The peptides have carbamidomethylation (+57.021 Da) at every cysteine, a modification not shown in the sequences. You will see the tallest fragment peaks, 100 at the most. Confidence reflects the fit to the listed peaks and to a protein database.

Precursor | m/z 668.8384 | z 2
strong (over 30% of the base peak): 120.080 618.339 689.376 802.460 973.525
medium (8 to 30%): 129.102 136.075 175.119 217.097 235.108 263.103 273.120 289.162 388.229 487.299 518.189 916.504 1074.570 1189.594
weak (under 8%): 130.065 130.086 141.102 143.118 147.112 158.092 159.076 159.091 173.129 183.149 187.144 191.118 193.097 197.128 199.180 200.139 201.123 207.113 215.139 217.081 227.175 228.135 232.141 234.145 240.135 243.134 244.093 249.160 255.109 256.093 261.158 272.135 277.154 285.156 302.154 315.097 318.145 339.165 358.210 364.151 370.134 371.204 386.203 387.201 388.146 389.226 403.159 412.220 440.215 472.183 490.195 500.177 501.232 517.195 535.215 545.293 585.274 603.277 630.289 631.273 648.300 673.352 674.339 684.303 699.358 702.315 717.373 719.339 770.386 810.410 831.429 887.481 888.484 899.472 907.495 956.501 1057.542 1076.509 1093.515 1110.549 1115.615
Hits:
1. FDTGNLAMVVGGR (almost certain, 99%)
PTMs: none
Formula: C57H93N17O18S
Theoretical neutral mass: 1335.6605 Da
Intensity explained: 72%
Bond coverage: 12 of 12
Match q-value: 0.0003
Precursor neutral mass: 1335.662 Da
Interpreted peaks: 120.080 F immonium | 158.092 y1-NH3+ | 159.076 int. TG | 175.119 y1+ | 200.139 int. NL-CO | 217.081 int. DT | 228.135 int. NL | 232.141 y2+ | 235.108 a2+ | 255.109 int. TGN-H2O | 263.103 b2+ | 272.135 y3-NH3+ | 273.120 int. TGN | 285.156 int. GNL | 289.162 y3+ | 302.154 int. AMV | 364.151 b3+ | 371.204 y4-NH3+ | 386.203 int. TGNL | 388.146 int. DTGN | 388.229 y4+ | 403.159 b4-H2O+ | 487.299 y5+ | 518.189 b5-NH3+ | 535.215 b5+ | 618.339 y6+ | 630.289 b6-H2O+ | 631.273 b6-NH3+ | 648.300 b6+ | 689.376 y7+ | 702.315 b7-NH3+ | 719.339 b7+ | 802.460 y8+ | 899.472 y9-NH3+ | 916.504 y9+ | 956.501 y10-NH3+ | 973.525 y10+ | 1057.542 y11-NH3+ | 1074.570 y11+ | 1189.594 y12+

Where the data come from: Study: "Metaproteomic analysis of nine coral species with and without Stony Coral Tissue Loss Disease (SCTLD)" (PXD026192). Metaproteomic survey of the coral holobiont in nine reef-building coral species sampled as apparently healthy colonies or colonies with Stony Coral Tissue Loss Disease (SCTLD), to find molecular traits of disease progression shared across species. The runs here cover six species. Digestion protease: trypsin. Spectrometer: Orbitrap Fusion Lumos.